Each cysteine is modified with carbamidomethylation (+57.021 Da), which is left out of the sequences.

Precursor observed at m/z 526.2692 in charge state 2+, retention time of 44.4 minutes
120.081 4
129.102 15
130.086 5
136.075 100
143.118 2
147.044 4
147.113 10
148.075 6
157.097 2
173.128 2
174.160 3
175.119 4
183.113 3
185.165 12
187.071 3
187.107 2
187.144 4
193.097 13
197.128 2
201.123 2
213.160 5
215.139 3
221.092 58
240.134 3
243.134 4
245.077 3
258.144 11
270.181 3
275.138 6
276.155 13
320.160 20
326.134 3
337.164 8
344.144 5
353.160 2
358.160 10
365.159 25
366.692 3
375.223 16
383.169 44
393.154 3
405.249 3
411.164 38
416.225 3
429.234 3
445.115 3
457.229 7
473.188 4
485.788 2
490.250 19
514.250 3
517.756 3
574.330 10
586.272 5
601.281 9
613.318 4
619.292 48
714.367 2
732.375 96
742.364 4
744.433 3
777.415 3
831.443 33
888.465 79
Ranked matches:
1. YGVIEDVEK, 0.99
Precursor mass error: +0.5 ppm | Explained intensity: 75% | Bond coverage: 8 of 8 | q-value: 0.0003 | Species: Candida albicans
Peak identities:
120.081 4 n/a
129.102 15 y1-H2O
130.086 5 y1-NH3
136.075 100 immonium Y
143.118 2 n/a
147.044 4 n/a
147.113 10 y1
148.075 6 n/a
157.097 2 int. GV
173.128 2 n/a
174.160 3 n/a
175.119 4 n/a
183.113 3 n/a
185.165 12 int. VI-CO
187.071 3 n/a
187.107 2 n/a
187.144 4 n/a
193.097 13 a2
197.128 2 n/a
201.123 2 n/a
213.160 5 int. VI
215.139 3 int. IE-CO
221.092 58 b2
240.134 3 n/a
243.134 4 int. IE
245.077 3 int. ED
258.144 11 y2-H2O
270.181 3 int. GVI
275.138 6 n/a
276.155 13 y2
320.160 20 b3
326.134 3 int. EDV-H2O
337.164 8 n/a
344.144 5 int. EDV
353.160 2 n/a
358.160 10 int. IED
365.159 25 n/a
366.692 3 y6(2+)
375.223 16 y3
383.169 44 n/a
393.154 3 n/a
405.249 3 n/a
411.164 38 n/a
416.225 3 y7(2+)
429.234 3 n/a
445.115 3 n/a
457.229 7 int. VIED
473.188 4 int. EDVE
485.788 2 n/a
490.250 19 y4
514.250 3 n/a
517.756 3 prec-NH3(2+)
574.330 10 n/a
586.272 5 n/a
601.281 9 y5-H2O
613.318 4 n/a
619.292 48 y5
714.367 2 y6-H2O
732.375 96 y6
742.364 4 n/a
744.433 3 n/a
777.415 3 n/a
831.443 33 y7
888.465 79 y8

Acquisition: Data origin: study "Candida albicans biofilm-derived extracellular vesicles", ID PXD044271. Sample: Candida albicans. Biofilm EVs (20 µg protein) lysed in SDS with sonication, TCA precipitated, SP3 bead cleanup, DTT/IAA, Trypsin/Lys-C digestion; nanoLC (PepMap C18) coupled to Q Exactive, data-dependent MS/MS, Mascot search against Swiss-Prot Fungi. Conditions of this sample: strain: SC5314; material: biofilm-derived extracellular vesicles; medium: RPMI 1640 with HEPES; time: 48 h biofilm growth. Enzyme: trypsin. Instrument | Q Exactive HF.